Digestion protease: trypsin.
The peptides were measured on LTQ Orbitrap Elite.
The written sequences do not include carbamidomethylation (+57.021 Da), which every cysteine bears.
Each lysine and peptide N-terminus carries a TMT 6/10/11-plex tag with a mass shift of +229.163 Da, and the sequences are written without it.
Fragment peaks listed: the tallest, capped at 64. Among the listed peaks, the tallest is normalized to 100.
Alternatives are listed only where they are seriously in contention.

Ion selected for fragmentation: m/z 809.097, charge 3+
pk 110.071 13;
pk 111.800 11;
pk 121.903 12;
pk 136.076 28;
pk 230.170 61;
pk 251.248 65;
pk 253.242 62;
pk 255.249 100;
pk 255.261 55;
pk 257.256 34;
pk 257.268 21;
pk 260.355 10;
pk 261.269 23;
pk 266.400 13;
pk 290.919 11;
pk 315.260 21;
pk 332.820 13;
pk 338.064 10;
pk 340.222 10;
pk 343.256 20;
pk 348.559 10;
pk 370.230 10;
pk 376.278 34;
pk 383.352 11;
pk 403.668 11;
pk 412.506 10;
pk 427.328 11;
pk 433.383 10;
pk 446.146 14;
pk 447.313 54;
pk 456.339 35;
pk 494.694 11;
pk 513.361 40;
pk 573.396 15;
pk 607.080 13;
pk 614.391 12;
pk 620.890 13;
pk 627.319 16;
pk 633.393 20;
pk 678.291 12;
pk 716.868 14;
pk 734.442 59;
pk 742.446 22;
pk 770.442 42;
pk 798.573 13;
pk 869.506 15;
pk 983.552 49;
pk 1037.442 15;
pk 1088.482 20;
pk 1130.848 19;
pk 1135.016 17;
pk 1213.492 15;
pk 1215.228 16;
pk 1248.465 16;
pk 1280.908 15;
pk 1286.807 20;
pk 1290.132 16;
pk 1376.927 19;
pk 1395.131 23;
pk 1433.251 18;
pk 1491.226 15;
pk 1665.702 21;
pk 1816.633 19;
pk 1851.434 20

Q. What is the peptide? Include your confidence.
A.
1. LLGPCVNYSGCQITWAK (99%)

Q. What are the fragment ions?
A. 230.170 is intact tag, 734.442 is y(4)+, 447.313 is y(2)+, 983.552 is b(7)+, 770.442 is b(5)+, 513.361 is b(3)+, 456.339 is b(2)+, 376.278 is y(1)+, 136.076 is immonium Y, 742.446 is a(5)+, 315.260 is a(1)+, 343.256 is b(1)+, 633.393 is y(3)+, 869.506 is b(6)+

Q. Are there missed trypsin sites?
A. Missed sites: 0.

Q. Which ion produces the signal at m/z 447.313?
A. The ion y(2)+ gives the peak at m/z 447.313; it corresponds to the last 2 residues (AK), charge 1+.